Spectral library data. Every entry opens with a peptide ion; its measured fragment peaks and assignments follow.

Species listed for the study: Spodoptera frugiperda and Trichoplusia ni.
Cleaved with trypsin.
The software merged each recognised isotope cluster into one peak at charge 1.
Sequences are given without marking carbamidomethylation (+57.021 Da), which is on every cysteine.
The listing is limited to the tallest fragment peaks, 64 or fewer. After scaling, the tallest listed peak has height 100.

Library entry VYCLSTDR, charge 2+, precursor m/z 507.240
110.072, 11
116.017, 4
116.071, 32
120.081, 85
129.066, 3
129.102, 16
130.086, 10
133.043, 30 = immonium C(cam)
136.076, 100 = immonium Y
143.082, 22
147.113, 14
152.071, 4
157.061, 3
158.092, 6 = y1-NH3
161.092, 24
171.076, 11
173.129, 5
175.119, 48 = y1
181.097, 9
183.113, 3
185.056, 4
185.092, 6
189.087, 16
201.123, 6
203.103, 3
219.149, 17
221.128, 7
228.134, 6
230.059, 7
235.144, 47 = a2
240.134, 4
246.127, 14
247.146, 6
257.161, 11
258.143, 20
263.138, 9 = b2
274.122, 6
275.171, 16
284.160, 14
318.145, 19
324.101, 5
332.161, 6
374.239, 11
383.229, 3
391.194, 4 = y3
421.256, 3
423.168, 5 = b3
431.230, 9
461.199, 4 = y4-NH3
475.289, 8
478.226, 29 = y4
576.336, 12
577.338, 20
591.309, 33 = y5
611.362, 5
623.316, 6
675.404, 5
676.407, 13
734.314, 6 = y6-NH3
738.342, 9
751.339, 61 = y6
823.476, 11
853.365, 6
914.402, 15 = y7
Confidence in the match: very high, 99%

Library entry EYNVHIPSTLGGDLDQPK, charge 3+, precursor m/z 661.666
110.072, 31 = immonium H
120.081, 9
129.103, 22 = y1-H2O
130.087, 10 = y1-NH3
131.118, 14
136.076, 37 = immonium Y
147.113, 23 = y1
171.113, 7 = internal-LG
173.129, 38
175.119, 7
187.144, 13
199.181, 11
201.123, 16 = internal-DL-CO
214.119, 7 = internal-NV
223.156, 11 = internal-HI-CO
226.155, 18 = y2-H2O
229.118, 10 = internal-DL
230.078, 13 = internal-GGD
244.093, 5 = internal-DQ
244.166, 100 = y2
247.108, 15
251.151, 19 = internal-HI
265.118, 24 = a2
268.130, 8 = internal-PST-H2O
275.103, 6 = b2-H2O
285.156, 6
286.139, 10 = internal-PST
315.166, 10
343.161, 8 = internal-LGGD
350.218, 5 = internal-VHI
351.177, 15 = internal-NVH
354.214, 14 = y3-H2O
355.197, 31 = y3-NH3
372.224, 12 = y3
389.146, 13 = b3-H2O
407.156, 7 = b3
458.188, 10
460.221, 7
464.262, 11 = internal-NVHI
475.212, 6
487.252, 20 = y4
506.227, 5 = b4
573.288, 9
586.245, 8
597.274, 10
600.336, 24 = y5
615.290, 11 = a5
625.273, 45 = b5-H2O
643.282, 35 = b5
711.352, 6
715.361, 11 = y6
728.375, 8 = a6
738.356, 55 = b6-H2O
756.367, 51 = b6
772.383, 23 = y7
829.405, 92 = y8
904.424, 9
922.443, 5 = b8-H2O
942.491, 12 = y9
1005.483, 14
1023.492, 9 = b9-H2O
1227.624, 6 = y12
1320.683, 7
1381.618, 6
Confidence in the match: very high, 99%